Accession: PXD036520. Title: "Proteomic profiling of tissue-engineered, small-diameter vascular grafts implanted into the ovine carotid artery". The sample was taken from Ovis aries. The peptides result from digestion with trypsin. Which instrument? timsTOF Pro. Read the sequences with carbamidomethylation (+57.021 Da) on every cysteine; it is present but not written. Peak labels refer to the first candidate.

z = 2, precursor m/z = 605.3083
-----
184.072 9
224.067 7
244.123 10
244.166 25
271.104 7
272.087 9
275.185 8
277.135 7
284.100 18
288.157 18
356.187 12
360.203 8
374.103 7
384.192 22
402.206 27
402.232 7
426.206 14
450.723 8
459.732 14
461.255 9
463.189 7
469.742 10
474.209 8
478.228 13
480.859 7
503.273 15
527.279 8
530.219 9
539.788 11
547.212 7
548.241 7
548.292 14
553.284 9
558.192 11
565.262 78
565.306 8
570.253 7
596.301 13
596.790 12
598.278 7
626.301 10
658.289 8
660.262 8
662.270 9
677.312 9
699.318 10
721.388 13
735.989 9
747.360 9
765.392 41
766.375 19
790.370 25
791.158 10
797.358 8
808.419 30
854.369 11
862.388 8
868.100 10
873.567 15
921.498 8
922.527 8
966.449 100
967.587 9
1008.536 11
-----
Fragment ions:
mz,ion
244.166,y2 +PK
721.388,y6
808.419,y7 +S
921.498,y8 +I
461.255,y8++
1008.536,y9 +S
548.292,y10++ +S
966.449,b9
184.072,b2-H2O
271.104,b3-H2O
272.087,b3-NH3
384.192,b4-H2O
596.301,prec-H2O++
596.790,prec-NH3++
288.157,int SSI
478.228,int SFKD
Best match: NSSISSFKDPK
Confidence: 0.99
Modifications: none
Precursor error: -1.4 ppm
Neutral mass: 1208.602 Da